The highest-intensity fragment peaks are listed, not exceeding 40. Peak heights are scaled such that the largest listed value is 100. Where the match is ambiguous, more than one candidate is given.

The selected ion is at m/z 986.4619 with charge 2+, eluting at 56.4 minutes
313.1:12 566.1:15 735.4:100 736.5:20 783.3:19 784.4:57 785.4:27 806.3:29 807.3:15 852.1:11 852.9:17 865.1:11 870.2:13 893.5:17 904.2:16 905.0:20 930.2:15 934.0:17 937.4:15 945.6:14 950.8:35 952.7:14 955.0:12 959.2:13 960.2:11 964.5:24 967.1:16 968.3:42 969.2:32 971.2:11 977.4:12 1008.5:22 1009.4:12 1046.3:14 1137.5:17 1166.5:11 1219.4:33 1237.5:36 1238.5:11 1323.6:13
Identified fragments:
* 735.4 = y7
* 806.3 = y8
* 893.5 = y9
* 1008.5 = y10
* 1137.5 = y11
* 1323.6 = y13
* 937.4 = y18^2
* 964.5 = b9
* 1166.5 = b11
* 1237.5 = b12
* 1219.4 = b12-18
* 977.4 = precursor-18^2
* 736.5 = y7 M+1
* 807.3 = y8 M+1
* 1009.4 = y10 M+1
* 1238.5 = b12 M+1
Sequence: VTFTAEDAEDSAPSSAFVK
Conf.: probable
Mods: none
Molecular formula: C86H130N20O33
Bonds covered: 7 of 18
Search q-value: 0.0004
Observed mass: 1970.909 Da
Residues the ladder does not order: T2-E6, D7-A8, P13-K19

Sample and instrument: Protease for the digest: trypsin. Fragment ions were generated by CID. The fragment scans are low resolution (about ±0.5 m/z).